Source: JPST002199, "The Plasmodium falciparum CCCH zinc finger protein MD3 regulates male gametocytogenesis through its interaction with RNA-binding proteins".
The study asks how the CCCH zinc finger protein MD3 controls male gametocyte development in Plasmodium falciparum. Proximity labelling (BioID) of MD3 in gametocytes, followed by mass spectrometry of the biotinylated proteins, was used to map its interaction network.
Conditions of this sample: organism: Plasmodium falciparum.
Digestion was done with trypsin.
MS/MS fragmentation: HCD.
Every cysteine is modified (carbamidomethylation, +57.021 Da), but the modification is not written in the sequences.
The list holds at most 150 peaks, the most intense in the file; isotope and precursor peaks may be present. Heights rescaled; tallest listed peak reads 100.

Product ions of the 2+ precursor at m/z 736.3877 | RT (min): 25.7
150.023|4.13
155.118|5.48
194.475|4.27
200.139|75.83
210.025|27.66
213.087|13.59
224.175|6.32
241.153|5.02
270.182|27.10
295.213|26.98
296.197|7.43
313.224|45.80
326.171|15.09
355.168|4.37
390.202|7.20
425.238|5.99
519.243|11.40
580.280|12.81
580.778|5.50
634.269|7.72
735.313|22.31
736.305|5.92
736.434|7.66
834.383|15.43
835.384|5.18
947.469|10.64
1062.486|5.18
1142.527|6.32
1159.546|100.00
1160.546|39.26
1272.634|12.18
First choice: AKIPDLVTDENEK
Conf.: near certain, 99%
Observed mass: 1470.761 Da; Specificity: one end was not made by the enzyme; Order not shown by the fragments: A1-K2, V7-T8, N11-K13
Fragment annotation:
| m/z | ion |
|---|---|
| 200.14 | b(2) |
| 213.09 | internal PD |
| 295.21 | b(3)-H2O |
| 296.20 | b(3)-NH3 |
| 313.22 | b(3) |
| 326.17 | internal IPD |
| 390.20 | y(3) |
| 425.24 | internal PDLV |
| 519.24 | y(4) |
| 580.28 | y(10)++ |
| 580.78 | y(10)++ iso1 |
| 634.27 | y(5) |
| 834.38 | y(7) |
| 835.38 | y(7) iso1 |
| 947.47 | y(8) |
| 1062.49 | y(9) |
| 1142.53 | y(10)-NH3 |
| 1159.55 | y(10) |
| 1160.55 | y(10) iso1 |
| 1272.63 | y(11) |